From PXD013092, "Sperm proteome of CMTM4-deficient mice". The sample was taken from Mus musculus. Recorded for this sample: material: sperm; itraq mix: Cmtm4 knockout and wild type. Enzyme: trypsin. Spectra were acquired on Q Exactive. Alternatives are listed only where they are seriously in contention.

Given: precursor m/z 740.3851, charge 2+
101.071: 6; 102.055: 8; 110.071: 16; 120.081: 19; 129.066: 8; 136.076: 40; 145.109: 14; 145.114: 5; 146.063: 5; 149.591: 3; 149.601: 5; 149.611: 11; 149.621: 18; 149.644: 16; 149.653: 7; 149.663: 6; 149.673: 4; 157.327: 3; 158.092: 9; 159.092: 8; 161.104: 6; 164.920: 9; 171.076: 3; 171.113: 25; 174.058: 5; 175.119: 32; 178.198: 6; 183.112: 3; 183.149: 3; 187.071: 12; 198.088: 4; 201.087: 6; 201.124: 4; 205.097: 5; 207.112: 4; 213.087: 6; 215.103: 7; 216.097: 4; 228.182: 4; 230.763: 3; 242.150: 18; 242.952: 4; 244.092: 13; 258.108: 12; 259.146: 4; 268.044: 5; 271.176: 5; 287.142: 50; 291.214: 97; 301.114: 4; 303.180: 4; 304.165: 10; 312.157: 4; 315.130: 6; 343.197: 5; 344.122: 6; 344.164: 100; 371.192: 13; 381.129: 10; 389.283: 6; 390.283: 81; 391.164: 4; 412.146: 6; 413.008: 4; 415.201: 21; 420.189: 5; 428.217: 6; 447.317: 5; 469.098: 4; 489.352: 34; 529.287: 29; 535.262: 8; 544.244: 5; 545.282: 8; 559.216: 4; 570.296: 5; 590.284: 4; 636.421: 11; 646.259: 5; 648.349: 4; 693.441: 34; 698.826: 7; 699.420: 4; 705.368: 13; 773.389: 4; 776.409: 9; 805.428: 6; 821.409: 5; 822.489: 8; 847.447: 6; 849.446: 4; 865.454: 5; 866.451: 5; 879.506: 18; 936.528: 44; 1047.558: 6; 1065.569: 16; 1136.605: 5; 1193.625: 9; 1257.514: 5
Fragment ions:
291.214: y1 +K[iTRAQ4plex]
390.283: y2 +V
489.352: y3 +V
636.421: y4 +F
693.441: y5 +G
822.489: y6 +E
879.506: y7 +G
936.528: y8 +G
1065.569: y9 +E
1136.605: y10 +A
1193.625: y11 +G
174.058: b1 +[Acetyl]-M
287.142: b2 +L
344.164: b3 +G
415.201: b4 +A
544.244: b5 +E
1047.558: y9-H2O
146.063: a1
259.146: a2
101.071: GA-CO internal
129.066: GA internal
171.113: LG internal
187.071: EG internal
201.087: AE internal
205.097: GF internal
242.150: LGA internal
244.092: EGG internal
258.108: GAE internal
301.114: GGEG internal
304.165: GFV internal
315.130: GAEG internal
371.192: LGAE internal
391.164: GEGF internal
102.055: Imm-E
120.081: Imm-F
145.109: intact tag
Possible peptides:
1) [Acetyl]-MLGAEGGEGFVVK[iTRAQ4plex]	99%
Mods: acetylation on the N-terminus and an iTRAQ 4-plex tag on K13
Formula: C63[13C]3H106N15[15N]O20S
Precursor error: -0.3 ppm
Explained intensity: 61%
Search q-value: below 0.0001
Protein match: Heterogeneous nuclear ribonucleoprotein H (Hnrnph1, O35737)
Organism: Mus musculus
Order taken from the database: none